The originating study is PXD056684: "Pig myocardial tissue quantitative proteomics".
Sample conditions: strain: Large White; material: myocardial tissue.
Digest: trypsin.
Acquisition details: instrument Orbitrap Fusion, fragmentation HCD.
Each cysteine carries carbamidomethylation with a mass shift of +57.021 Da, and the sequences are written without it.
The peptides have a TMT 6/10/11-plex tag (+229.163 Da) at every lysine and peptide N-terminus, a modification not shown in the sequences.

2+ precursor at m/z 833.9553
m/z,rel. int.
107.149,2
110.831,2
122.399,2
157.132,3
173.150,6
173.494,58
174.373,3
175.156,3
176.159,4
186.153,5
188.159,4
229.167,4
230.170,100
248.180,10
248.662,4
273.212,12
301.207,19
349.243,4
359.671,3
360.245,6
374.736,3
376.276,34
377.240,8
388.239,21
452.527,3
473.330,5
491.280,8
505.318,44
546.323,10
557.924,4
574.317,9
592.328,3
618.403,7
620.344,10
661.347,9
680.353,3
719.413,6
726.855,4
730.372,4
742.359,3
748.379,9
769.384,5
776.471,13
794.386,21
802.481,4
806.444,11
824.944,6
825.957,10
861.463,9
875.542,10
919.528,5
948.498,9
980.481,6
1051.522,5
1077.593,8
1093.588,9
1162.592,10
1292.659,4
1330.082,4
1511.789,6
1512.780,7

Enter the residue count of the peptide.
The peptide has 11 residues.

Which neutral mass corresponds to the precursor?
Taking the proton mass 1.00728 off the m/z and then multiplying by 2 gives 1665.896 Da.

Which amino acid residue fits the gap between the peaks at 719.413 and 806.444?
For a gap of 87.031, the match is serine (S), with residue mass 87.032.

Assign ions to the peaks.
{"230.170": "intact tag", "505.318": "y2", "376.276": "y1", "388.239": "b2", "301.207": "b1", "273.212": "a1", "806.444": "y5", "1162.592": "b9", "546.323": "a3", "620.344": "y3", "1093.588": "y8", "748.379": "b5", "574.317": "b3", "861.463": "b6", "661.347": "b4", "948.498": "b7", "719.413": "y4", "360.245": "a2", "824.944": "prec-H2O^2+", "919.528": "y6", "730.372": "b5-H2O"}

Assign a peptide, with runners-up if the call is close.
ASWSSLSVDEK
Posterior probability: 0.99

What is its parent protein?
Cytochrome c oxidase subunit 4 (A0A8D0PYB0), residues 68 to 78; number of other genes with the same peptide: 1.

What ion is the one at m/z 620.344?
The signal at m/z 620.344 is annotated y3: the last 3 residues (DEK), charge 1+.

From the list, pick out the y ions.
y1, y2, y3, y4, y5, y6 and y8.

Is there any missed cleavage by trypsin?
No missed sites.